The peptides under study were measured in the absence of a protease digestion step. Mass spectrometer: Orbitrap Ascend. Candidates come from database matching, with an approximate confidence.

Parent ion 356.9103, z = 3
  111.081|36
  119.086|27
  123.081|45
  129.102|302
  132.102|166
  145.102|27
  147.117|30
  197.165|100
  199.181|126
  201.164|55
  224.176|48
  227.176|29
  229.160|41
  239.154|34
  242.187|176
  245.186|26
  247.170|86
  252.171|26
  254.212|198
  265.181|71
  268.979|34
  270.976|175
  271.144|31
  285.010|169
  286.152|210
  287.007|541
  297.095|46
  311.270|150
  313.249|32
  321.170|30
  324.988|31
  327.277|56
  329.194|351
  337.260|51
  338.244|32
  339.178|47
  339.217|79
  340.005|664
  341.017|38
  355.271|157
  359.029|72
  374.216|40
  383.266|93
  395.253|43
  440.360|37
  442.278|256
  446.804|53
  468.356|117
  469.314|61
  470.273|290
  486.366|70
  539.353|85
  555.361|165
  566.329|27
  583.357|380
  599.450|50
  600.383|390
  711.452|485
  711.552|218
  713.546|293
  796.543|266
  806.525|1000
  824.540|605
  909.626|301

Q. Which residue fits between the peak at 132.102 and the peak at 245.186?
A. Difference 113.084, in line with leucine or isoleucine (L/I) (residue mass 113.084).

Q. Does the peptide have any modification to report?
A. No, none to report.

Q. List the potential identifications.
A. REAILKLIL
Probability correct: 98%

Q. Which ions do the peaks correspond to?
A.
y1: 132.102
y2: 245.186
y4: 486.366
y5: 599.450
b2: 286.152
b4: 470.273
b5: 583.357
b6: 711.452
b7: 824.540
b8^2+: 469.314
y2-H2O: 227.176
y4-H2O: 468.356
b3-H2O: 339.178
b5-NH3: 566.329
b7-H2O: 806.525
a3: 329.194
a4: 442.278
a5: 555.361
a7: 796.543
int. ILK: 355.271

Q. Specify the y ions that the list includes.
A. y1, y2, y4 and y5.